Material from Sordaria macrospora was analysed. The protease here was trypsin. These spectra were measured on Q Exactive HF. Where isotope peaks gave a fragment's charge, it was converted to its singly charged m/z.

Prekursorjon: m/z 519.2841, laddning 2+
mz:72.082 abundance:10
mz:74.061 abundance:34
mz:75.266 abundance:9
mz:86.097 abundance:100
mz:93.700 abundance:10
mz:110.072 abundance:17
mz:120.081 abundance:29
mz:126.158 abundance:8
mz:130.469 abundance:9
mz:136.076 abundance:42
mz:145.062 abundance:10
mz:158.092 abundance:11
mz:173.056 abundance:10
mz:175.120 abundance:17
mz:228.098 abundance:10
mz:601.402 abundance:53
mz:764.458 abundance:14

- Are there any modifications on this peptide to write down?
  Nope.

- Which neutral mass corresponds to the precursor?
  The expression (m/z − 1.00728) × 2 evaluates to 1036.554 Da.

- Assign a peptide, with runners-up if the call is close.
  DGTYSLILR - confident, 99%

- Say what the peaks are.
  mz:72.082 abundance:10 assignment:n/a
mz:74.061 abundance:34 assignment:immonium T
mz:75.266 abundance:9 assignment:n/a
mz:86.097 abundance:100 assignment:immonium L/I
mz:93.700 abundance:10 assignment:n/a
mz:110.072 abundance:17 assignment:n/a
mz:120.081 abundance:29 assignment:n/a
mz:126.158 abundance:8 assignment:n/a
mz:130.469 abundance:9 assignment:n/a
mz:136.076 abundance:42 assignment:immonium Y
mz:145.062 abundance:10 assignment:a_2+
mz:158.092 abundance:11 assignment:y_1-NH3+
mz:173.056 abundance:10 assignment:b_2+
mz:175.120 abundance:17 assignment:y_1+
mz:228.098 abundance:10 assignment:n/a
mz:601.402 abundance:53 assignment:y_5+
mz:764.458 abundance:14 assignment:y_6+

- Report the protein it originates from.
  PCI domain-containing protein (SMACR_03664, A0A8S9A1V5), residues 404 to 412.

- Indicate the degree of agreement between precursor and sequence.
  The error is -1.6 ppm, given a calculated m/z of 519.2849.

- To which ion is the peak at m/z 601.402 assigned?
  m/z 601.402 is y_5+: the last 5 residues (SLILR), charge 1+.